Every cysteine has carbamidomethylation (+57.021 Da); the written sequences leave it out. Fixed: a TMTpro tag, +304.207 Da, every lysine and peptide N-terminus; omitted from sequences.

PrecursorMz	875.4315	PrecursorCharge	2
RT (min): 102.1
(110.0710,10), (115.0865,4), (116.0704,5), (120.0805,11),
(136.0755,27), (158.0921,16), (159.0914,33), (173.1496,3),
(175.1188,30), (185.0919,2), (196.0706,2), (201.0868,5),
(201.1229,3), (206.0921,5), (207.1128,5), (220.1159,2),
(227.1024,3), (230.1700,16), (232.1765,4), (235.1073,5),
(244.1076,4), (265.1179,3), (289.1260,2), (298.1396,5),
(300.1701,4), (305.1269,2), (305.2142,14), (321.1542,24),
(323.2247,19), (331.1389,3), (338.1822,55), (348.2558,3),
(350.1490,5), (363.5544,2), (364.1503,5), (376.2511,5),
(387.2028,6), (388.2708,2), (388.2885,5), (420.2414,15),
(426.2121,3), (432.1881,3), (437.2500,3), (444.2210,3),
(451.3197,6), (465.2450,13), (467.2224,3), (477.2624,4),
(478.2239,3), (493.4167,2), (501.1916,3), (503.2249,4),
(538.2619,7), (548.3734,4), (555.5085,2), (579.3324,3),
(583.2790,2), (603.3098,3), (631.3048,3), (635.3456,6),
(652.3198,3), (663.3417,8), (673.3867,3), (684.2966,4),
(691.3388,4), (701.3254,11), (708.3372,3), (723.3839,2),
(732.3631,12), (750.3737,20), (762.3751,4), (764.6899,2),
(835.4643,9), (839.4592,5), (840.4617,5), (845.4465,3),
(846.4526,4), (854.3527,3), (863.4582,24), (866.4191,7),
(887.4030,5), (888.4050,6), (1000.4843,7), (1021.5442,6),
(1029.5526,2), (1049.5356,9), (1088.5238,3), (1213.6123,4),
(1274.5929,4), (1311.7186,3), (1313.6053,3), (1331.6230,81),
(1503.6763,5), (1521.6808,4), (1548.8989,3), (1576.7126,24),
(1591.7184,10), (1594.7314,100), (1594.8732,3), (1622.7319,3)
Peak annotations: y1 (175.1188), y2 (338.1822), y3 (467.2224), y4 (538.2619), y5 (701.3254), y6 (887.4030), y7 (1000.4843), b1 (420.2414), b2 (477.2624), b3 (663.3417), b4 (750.3737), b5 (863.4582), b6 (1049.5356), y1-NH3 (158.0921), y2-NH3 (321.1542), y5-NH3 (684.2966), y10-NH3 (1313.6053), b4-H2O (732.3631), b5-H2O (845.4465), a3 (635.3456), a5 (835.4643), a6 (1021.5442), prec-H2O^2+ (866.4191), internal GWS (331.1389), internal YAE (364.1503), internal WSL (387.2028), internal GWSL (444.2210), Y immonium (136.0755), W immonium (159.0914), intact tag (305.2142)
Candidates:
1. DGWSLWYAEYR | 0.99
Mods: only the fixed ones | Chemical formula: C77[13C]7H113N17[15N]2O22 | Monoisotopic mass: 1748.8483 Da | Error: +0.1 ppm | Share of listed intensity explained: 43% | Backbone bonds with an ion: 10 of 10 | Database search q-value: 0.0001 | Stretches of unproven order: none

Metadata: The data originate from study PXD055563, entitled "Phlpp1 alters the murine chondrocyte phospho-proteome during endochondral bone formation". The sample is from Mus musculus. Recorded for this sample: material: chondrocytes; extract: total protein (unenriched); fraction: 08. Protease: trypsin. Spectra from Orbitrap Fusion Lumos.